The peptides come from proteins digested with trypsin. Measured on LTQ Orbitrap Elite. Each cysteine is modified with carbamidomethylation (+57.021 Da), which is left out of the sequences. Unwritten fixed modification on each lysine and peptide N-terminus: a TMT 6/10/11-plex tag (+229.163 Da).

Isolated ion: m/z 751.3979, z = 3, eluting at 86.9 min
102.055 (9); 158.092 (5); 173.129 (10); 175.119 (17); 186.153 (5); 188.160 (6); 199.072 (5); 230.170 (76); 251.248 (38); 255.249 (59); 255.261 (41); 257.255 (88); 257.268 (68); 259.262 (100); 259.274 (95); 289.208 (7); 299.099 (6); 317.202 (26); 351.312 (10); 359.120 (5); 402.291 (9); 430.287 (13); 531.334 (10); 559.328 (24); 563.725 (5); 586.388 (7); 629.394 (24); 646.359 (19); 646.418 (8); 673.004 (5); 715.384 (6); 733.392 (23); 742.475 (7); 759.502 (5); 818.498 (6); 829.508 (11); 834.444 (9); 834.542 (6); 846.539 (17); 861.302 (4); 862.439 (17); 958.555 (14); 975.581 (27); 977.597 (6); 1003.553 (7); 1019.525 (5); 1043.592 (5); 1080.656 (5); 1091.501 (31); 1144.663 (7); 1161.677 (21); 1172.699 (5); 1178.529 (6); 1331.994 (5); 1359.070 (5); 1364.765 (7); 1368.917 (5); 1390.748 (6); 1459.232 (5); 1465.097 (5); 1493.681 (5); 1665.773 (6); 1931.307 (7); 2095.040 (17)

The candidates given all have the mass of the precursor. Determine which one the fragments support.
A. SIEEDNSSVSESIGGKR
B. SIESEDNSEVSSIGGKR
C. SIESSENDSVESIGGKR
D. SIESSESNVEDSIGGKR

Option: C; peptide: SIESSENDSVESIGGKR. Count the b and y ions that match: 11 for A, 11 for B, 16 for C and 12 for D.

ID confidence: 0.99
Assigned peaks: imm(E) 102.055, y1-NH3 158.092, y1 175.119, cleaved tag 230.170, a1 289.208, b1 317.202, int(END) 359.120, a2 402.291, b2 430.287, a3 531.334, b3 559.328, y4-NH3 629.394, b4 646.359, y4 646.418, b5-H2O 715.384, b5 733.392, y5-NH3 742.475, y5 759.502, y6-NH3 829.508, a6 834.444, y6 846.539, b6 862.439, y7-NH3 958.555, y7 975.581, b8 1091.501, y9-NH3 1144.663, y9 1161.677, b9 1178.529, y11 1390.748, b12 1493.681